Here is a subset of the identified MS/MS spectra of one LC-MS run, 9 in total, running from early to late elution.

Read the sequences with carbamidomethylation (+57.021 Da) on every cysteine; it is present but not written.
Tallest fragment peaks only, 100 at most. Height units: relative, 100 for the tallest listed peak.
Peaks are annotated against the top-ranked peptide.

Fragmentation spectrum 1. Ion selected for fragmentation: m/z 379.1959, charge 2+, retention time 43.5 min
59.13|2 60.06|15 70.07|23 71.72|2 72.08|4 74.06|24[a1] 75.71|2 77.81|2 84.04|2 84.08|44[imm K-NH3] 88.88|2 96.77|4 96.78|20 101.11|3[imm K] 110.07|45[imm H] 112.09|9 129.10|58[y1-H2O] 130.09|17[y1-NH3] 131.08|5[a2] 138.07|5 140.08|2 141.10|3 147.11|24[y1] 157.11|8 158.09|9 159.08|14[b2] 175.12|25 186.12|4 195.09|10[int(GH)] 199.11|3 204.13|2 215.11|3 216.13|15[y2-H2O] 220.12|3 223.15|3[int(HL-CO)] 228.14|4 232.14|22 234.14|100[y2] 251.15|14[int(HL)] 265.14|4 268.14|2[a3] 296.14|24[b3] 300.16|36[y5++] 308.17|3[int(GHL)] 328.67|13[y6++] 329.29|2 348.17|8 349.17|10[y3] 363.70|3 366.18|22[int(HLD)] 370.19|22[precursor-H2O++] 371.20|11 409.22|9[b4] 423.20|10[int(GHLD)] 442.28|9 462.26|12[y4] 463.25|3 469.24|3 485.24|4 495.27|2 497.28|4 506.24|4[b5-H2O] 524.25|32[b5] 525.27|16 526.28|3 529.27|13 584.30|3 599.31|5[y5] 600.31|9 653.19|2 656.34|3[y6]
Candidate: TGHLDSK
Chance of being right: 99%
Alternatives: none close

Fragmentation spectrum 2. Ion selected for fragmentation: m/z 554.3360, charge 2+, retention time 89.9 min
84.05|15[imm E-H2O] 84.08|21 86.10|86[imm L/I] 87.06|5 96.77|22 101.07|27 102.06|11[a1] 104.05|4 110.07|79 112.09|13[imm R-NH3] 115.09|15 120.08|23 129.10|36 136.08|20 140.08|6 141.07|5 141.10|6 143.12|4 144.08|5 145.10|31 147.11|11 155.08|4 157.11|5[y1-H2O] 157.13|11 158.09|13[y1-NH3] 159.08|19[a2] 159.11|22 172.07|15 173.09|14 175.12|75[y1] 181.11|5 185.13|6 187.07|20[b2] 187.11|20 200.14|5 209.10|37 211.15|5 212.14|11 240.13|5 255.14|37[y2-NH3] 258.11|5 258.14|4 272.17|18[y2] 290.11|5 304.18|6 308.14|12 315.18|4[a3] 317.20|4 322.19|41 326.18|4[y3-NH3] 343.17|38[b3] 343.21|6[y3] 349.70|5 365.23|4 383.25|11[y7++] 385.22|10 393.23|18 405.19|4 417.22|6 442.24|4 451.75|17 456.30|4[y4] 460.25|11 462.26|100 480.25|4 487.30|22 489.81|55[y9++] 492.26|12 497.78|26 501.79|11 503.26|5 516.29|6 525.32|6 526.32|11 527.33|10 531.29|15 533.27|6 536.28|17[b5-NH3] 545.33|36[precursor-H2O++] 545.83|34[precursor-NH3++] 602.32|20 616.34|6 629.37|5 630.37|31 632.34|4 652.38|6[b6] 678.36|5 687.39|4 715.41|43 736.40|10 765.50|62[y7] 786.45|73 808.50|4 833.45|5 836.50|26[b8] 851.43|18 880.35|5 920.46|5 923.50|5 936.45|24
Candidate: EGRPLVIAPR
Chance of being right: 99%
Alternatives: none close

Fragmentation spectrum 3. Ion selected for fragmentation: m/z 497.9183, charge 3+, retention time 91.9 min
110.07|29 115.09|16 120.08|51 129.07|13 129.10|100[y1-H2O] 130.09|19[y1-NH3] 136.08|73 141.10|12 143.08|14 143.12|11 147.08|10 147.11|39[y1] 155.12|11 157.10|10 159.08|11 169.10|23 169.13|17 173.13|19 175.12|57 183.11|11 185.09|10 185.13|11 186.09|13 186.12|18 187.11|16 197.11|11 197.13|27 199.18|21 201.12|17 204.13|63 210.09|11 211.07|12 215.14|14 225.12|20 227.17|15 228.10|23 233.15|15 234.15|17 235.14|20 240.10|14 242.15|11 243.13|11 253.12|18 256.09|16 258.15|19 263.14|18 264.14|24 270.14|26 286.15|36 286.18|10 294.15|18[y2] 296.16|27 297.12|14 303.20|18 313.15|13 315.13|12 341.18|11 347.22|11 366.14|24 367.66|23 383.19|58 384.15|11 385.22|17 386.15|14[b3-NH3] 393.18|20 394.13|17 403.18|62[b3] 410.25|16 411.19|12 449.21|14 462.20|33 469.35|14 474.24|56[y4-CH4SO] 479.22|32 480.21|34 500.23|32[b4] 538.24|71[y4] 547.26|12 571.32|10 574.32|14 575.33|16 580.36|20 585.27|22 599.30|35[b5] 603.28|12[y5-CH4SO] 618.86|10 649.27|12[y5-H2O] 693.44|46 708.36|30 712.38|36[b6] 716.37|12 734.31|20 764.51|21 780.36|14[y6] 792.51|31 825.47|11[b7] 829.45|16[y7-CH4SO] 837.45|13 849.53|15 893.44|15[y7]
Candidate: KCNPVLLEPM[Oxidation]M[Oxidation]K
Chance of being right: 99%
Alternatives: none close

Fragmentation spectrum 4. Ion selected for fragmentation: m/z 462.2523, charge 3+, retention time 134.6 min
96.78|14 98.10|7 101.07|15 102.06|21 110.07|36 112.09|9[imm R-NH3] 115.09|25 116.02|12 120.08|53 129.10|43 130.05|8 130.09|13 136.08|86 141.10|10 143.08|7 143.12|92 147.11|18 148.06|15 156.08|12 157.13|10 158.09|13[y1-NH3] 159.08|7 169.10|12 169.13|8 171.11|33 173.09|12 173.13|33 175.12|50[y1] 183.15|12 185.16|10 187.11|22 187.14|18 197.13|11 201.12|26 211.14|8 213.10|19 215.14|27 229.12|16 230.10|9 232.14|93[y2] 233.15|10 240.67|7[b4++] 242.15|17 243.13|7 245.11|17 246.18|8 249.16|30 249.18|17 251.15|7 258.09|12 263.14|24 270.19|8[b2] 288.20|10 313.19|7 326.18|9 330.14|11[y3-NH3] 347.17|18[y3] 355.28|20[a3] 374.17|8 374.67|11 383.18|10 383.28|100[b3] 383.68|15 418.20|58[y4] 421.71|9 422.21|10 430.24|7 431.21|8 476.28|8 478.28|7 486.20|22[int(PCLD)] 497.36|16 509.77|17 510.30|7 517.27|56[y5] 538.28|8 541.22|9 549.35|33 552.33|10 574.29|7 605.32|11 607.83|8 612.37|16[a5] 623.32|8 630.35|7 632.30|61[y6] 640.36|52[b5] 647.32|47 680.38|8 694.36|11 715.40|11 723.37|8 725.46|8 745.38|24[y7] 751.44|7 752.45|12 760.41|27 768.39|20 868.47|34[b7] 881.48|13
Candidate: RIIPCLDVADGR
Chance of being right: 99%
Alternatives: none close

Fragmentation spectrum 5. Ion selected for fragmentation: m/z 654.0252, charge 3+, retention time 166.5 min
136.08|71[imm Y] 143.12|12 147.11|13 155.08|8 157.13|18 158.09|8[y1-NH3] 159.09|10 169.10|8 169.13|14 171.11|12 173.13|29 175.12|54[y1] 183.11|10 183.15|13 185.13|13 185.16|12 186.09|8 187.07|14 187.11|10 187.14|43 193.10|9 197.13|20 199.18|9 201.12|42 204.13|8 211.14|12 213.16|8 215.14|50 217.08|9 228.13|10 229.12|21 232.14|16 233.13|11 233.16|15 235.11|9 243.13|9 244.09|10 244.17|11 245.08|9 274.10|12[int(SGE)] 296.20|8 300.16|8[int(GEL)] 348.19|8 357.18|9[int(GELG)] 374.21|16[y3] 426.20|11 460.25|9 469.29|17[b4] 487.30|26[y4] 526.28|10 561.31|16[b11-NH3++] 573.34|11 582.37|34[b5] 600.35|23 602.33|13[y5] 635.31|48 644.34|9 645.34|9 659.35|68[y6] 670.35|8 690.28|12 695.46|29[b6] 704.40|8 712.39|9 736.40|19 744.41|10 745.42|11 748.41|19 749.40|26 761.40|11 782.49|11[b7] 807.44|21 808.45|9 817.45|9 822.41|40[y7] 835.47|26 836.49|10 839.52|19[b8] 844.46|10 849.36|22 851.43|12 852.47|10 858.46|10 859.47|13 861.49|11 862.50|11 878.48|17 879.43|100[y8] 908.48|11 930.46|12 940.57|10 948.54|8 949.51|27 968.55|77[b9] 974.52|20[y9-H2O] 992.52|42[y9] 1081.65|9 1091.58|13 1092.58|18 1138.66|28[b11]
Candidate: RIAQILSGELGYGDIAQR
Chance of being right: 99%
Alternatives: none close

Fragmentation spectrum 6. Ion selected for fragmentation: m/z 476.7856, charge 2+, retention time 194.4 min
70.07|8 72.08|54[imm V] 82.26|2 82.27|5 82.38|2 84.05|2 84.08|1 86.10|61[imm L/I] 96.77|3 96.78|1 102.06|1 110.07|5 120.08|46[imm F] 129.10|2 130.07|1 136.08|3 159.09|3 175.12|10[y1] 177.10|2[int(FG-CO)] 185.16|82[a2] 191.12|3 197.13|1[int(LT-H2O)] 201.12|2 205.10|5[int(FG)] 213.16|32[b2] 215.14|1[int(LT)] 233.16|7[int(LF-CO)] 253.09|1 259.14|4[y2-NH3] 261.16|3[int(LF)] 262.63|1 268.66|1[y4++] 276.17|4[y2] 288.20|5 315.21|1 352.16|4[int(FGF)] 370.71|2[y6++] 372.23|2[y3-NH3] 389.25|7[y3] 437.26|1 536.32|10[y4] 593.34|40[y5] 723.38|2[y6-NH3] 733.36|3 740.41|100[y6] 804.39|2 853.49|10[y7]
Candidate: VLFGFLTR
Chance of being right: 99%
Alternatives: none close

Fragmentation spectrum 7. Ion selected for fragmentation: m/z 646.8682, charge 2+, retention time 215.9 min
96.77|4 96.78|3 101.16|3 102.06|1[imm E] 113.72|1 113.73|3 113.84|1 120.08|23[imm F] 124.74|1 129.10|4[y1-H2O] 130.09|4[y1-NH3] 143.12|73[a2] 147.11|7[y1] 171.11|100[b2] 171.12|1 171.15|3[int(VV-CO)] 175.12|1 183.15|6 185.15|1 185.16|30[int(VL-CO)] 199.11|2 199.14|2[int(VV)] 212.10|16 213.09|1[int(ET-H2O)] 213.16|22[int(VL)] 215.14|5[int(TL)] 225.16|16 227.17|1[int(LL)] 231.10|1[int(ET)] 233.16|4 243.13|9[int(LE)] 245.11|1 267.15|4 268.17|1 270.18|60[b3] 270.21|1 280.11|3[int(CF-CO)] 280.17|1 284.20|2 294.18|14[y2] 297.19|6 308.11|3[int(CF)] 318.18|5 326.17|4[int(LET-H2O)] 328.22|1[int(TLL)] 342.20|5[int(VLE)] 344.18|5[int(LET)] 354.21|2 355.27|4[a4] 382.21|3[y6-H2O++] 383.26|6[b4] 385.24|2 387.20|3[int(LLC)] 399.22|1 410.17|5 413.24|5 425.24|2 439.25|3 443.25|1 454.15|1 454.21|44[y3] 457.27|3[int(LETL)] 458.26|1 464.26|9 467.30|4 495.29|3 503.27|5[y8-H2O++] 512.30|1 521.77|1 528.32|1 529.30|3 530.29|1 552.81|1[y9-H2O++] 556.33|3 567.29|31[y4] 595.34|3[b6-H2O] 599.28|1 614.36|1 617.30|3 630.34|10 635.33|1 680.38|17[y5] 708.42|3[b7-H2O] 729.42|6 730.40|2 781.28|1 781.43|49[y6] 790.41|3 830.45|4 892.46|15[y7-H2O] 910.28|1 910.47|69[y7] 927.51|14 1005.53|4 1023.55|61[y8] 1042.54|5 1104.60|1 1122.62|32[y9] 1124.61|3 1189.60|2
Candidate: AVVLETLLCFK
Chance of being right: 99%
Alternatives: none close

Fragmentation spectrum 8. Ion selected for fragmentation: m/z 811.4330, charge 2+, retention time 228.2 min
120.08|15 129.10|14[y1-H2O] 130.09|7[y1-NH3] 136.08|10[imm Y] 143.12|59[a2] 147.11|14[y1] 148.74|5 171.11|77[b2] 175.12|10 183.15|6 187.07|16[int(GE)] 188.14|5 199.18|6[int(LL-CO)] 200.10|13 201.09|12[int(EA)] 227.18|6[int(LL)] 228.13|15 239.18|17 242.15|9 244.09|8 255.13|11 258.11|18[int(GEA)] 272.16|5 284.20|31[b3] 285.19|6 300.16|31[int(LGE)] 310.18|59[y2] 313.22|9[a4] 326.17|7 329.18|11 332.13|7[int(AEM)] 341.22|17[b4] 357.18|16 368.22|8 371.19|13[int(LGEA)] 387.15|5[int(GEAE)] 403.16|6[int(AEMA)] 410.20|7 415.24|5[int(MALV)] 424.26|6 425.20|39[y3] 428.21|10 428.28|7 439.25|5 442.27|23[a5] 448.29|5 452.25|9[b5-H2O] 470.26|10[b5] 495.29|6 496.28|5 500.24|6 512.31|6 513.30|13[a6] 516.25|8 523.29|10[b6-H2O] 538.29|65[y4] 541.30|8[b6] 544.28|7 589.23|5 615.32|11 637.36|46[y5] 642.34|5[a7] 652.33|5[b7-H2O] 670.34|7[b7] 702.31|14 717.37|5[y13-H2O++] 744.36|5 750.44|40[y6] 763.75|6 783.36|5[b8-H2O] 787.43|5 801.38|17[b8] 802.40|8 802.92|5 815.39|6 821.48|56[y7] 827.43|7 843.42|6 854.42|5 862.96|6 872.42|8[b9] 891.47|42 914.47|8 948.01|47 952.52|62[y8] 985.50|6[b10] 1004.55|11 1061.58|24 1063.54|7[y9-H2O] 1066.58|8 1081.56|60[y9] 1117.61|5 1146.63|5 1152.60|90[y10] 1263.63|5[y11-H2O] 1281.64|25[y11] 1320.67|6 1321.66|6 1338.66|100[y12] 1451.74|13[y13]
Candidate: GLLGEAEMALVLDYK
Chance of being right: 99%
Alternatives: none close

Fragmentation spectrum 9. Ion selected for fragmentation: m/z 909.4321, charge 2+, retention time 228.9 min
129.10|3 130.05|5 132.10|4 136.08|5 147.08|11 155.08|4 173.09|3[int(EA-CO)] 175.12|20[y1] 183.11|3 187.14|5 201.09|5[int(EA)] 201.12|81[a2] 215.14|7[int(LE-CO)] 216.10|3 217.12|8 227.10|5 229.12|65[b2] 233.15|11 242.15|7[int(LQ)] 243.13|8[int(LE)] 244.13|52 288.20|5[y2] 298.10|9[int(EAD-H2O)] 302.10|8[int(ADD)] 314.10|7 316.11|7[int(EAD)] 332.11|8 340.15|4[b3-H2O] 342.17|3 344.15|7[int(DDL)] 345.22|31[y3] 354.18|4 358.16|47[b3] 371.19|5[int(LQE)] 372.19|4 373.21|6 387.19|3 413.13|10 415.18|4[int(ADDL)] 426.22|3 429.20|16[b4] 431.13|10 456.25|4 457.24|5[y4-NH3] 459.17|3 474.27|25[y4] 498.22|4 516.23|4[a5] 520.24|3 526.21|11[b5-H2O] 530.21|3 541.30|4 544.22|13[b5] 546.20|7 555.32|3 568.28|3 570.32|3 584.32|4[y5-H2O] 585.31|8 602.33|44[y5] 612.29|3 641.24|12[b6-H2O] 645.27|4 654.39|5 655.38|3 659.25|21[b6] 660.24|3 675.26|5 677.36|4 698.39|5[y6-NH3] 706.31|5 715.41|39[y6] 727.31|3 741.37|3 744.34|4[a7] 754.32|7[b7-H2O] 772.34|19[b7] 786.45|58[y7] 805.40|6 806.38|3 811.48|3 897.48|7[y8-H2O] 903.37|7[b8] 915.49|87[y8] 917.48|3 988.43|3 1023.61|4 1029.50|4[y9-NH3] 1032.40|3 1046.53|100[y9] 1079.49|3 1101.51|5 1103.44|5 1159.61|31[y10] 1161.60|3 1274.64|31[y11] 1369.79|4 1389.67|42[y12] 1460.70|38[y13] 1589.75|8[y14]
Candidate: DLEADDLMEALQEGLR
Chance of being right: 99%
Alternatives: none close

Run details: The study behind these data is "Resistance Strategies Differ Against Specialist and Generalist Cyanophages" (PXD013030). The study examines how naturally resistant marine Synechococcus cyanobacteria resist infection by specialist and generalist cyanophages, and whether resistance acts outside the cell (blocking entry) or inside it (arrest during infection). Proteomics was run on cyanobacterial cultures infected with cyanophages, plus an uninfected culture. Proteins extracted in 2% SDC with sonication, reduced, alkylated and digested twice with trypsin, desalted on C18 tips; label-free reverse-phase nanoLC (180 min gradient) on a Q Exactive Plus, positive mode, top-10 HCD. The sample: organism: Synechococcus; treatment: cyanophage infection. The peptides come from proteins digested with trypsin. Method used for fragmentation: HCD.